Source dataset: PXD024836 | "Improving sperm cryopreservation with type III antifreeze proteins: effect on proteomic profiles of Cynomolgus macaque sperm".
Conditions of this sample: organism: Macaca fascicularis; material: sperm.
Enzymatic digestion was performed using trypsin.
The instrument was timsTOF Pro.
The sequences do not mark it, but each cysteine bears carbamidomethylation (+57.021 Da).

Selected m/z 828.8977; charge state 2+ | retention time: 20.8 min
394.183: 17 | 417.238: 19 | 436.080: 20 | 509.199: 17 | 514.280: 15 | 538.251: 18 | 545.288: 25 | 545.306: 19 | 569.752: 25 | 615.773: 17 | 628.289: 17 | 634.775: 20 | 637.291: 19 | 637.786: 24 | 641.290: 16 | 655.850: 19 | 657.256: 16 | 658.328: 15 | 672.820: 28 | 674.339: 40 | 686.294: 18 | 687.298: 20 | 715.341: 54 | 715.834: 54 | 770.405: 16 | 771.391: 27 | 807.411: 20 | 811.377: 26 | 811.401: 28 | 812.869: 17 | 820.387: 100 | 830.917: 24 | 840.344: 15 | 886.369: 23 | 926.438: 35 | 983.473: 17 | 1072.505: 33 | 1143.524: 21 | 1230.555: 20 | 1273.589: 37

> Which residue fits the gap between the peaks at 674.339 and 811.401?
The separation is 137.062, consistent with histidine (H) at residue mass 137.059.

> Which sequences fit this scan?
NIGVSNFNHEQLER - 0.98

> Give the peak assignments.
417.24 y3, 545.31 y4, 674.34 y5, 811.40 y6, 1072.51 y8, 1273.59 y10, 637.29 y10++, 715.34 y12++, 983.47 b9, 628.29 y10-H2O++, 820.39 p-NH3++

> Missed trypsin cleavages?
Missed sites: 0.

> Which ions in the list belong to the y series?
y3, y4, y5, y6, y8, y10 and y12.

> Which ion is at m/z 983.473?
The annotation at m/z 983.473 is b9, which stands for the first 9 residues (NIGVSNFNH), charge 1+.